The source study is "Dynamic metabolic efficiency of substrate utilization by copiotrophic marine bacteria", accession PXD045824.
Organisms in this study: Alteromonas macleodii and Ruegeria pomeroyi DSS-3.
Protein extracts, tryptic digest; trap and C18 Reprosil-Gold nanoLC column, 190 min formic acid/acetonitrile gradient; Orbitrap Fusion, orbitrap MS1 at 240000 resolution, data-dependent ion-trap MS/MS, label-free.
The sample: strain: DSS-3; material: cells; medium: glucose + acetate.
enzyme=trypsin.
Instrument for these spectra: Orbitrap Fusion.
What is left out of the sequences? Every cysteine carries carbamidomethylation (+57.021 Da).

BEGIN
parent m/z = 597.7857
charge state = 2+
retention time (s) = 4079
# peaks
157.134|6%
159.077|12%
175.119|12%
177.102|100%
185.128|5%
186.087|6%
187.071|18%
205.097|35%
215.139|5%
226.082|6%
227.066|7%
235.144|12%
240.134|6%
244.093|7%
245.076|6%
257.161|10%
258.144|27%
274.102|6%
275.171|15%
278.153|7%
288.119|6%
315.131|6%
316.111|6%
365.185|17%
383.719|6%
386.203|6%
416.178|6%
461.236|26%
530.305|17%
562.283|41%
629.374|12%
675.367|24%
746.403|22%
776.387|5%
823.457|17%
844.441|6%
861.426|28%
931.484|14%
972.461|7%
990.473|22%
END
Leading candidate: GFEDALTGEQK (confidence 0.99)
Modified residues: none
Theoretical neutral mass: 1193.5564 Da
Error: +0.3 ppm
Explained intensity: 74%
Cleavages seen: 7 of 10
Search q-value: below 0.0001
Species: Ruegeria pomeroyi
Order not fixed by the main ion series: G1-F2, G8-E9, Q10-K11
Fragment annotation:
  157.134 int AL-CO
  159.077 int TG
  177.102 a(2)
  185.128 int AL
  187.071 int DA
  205.097 b(2)
  215.139 int LT
  227.066 int ED-H2O
  245.076 int ED
  257.161 y(2)-H2O
  258.144 y(2)-NH3
  275.171 y(2)
  288.119 int TGE
  315.131 int GEQ
  316.111 int EDA
  386.203 y(3)-H2O
  416.178 int TGEQ
  461.236 y(4)
  562.283 y(5)
  675.367 y(6)
  746.403 y(7)
  861.426 y(8)
  972.461 y(9)-H2O
  990.473 y(9)